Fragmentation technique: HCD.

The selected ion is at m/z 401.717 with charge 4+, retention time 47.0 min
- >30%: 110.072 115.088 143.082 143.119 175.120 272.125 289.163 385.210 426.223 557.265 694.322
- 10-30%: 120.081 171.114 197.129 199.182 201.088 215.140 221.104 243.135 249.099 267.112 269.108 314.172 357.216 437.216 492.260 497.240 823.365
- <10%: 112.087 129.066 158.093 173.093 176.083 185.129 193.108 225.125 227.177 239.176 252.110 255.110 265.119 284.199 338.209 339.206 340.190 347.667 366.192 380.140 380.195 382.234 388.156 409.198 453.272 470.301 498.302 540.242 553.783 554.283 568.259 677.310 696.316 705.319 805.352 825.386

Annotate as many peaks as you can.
{"175.120": "y1 +R", "289.163": "y2 +N", "426.223": "y3 +H", "557.265": "y4 +M", "694.322": "y5 +H", "347.667": "y5^2", "823.365": "y6 +E", "497.240": "y8^2 +GL", "553.783": "y9^2 +L", "143.082": "b2 +AA", "272.125": "b3 +E", "385.210": "b4 +I", "158.093": "y1-17", "409.198": "y3-17", "540.242": "y4-17", "805.352": "y6-18", "115.088": "a2", "357.216": "a4", "143.119": "int LG-28", "171.114": "int LG", "173.093": "int AE-28", "199.182": "int II-28", "201.088": "int AE", "215.140": "int EI-28", "225.125": "int EI-18", "227.177": "int II", "243.135": "int EI", "249.099": "int EH-18", "252.110": "int HN", "267.112": "int EH", "269.108": "int HM", "284.199": "int ILG", "314.172": "int AEI", "380.195": "int LEH", "437.216": "int GLEH", "110.072": "imm(H)", "112.087": "imm(R-17)"}

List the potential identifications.
AAEIILGLEHMHNR
Estimated confidence: almost certain

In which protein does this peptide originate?
Beta-adrenergic receptor kinase 1 (GRK2, P25098), residues 298 to 311.

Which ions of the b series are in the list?
b2, b3 and b4.

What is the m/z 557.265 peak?
The peak at m/z 557.265 is the ion y4, which here means the last 4 residues (MHNR), charge 1+.